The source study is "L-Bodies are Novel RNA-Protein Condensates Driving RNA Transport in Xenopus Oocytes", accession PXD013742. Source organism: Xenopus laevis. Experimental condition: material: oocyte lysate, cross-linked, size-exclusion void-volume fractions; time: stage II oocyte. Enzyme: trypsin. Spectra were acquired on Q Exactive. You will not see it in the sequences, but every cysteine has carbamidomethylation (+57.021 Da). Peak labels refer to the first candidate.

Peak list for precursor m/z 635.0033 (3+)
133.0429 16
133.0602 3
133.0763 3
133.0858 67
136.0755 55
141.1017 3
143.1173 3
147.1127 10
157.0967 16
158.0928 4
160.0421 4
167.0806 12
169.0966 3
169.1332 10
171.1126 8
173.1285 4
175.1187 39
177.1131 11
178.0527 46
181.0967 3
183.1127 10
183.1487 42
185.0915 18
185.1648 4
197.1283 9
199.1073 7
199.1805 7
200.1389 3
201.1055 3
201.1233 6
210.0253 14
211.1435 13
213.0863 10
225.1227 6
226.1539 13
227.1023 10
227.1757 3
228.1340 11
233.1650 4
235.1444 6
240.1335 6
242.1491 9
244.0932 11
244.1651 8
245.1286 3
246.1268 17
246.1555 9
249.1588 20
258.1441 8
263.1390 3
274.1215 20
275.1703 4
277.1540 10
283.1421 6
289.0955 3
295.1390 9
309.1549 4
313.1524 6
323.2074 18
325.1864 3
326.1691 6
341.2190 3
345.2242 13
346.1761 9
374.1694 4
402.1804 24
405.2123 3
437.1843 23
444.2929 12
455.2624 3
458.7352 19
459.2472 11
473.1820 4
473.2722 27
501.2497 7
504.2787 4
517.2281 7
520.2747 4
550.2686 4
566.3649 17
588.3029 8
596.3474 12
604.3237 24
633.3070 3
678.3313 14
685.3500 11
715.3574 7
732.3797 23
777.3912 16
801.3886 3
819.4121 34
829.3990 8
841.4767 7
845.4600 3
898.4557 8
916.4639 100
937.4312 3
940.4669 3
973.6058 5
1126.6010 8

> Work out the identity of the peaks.
175.12 [y1 +R] | 246.16 [y2 +A] | 345.22 [y3 +V] | 444.29 [y4 +V] | 604.32 [y5 +C] | 732.38 [y6 +Q] | 819.41 [y7 +S] | 916.46 [y8 +P] | 458.74 [y8++] | 1126.60 [y10 +PI] | 277.15 [b2 +YL] | 437.18 [b3 +C] | 550.27 [b4 +L] | 678.33 [b5 +Q] | 777.39 [b6 +V] | 158.09 [y1-NH3] | 715.36 [y6-NH3] | 898.46 [y8-H2O] | 249.16 [a2] | 295.14 [internal PSQ-H2O] | 313.15 [internal PSQ] | 325.19 [internal QVP] | 341.22 [internal LQV] | 402.18 [internal CLQ] | 473.18 [internal PSQC] | 501.25 [internal CLQV] | 133.04 [imm C(cam)] | 136.08 [imm Y]

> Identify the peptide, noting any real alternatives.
{"YLCLQVPIPSQCVVAR": "99%"}